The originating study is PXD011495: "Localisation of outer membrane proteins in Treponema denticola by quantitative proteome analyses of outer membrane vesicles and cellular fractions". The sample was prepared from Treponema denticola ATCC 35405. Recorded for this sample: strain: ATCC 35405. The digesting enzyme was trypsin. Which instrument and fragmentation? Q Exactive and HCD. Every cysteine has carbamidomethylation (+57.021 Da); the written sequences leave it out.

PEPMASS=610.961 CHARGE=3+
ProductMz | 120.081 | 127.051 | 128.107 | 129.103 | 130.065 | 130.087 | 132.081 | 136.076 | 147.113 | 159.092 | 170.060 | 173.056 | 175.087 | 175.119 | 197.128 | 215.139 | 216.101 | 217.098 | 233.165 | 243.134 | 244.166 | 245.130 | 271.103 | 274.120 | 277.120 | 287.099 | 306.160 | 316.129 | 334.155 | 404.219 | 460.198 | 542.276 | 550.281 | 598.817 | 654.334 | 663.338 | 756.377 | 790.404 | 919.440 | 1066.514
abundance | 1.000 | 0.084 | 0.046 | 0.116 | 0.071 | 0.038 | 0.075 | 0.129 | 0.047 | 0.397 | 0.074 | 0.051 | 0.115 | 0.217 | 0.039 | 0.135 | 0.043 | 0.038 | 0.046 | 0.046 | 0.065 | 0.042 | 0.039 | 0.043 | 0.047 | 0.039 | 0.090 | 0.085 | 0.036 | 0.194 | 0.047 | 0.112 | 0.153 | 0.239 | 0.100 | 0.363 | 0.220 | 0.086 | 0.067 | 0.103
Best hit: GDFWEIFETRPFMR
Probability correct: 0.99
Elemental formula: C86H119N21O22S | Theoretical neutral mass: 1829.8559 Da | Intensity explained: 76% | Bonds covered: 9 of 13 | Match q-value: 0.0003 | Species: Treponema denticola | Precursor neutral mass: 1829.861 Da
Labelled peaks:
120.081: immonium F
159.092: immonium W
173.056: b2
175.119: y1
215.139: int(EI-CO)
243.134: int(EI)
245.130: int(PF)
277.120: int(FE)
306.160: y2
316.129: int(WE)
334.155: int(FW)
404.219: y6^2
542.276: y8^2
550.281: y4
598.817: y9^2
654.334: y10-H2O^2
663.338: y10^2
756.377: y11^2
790.404: y6-NH3
919.440: y7-NH3
1066.514: y8-NH3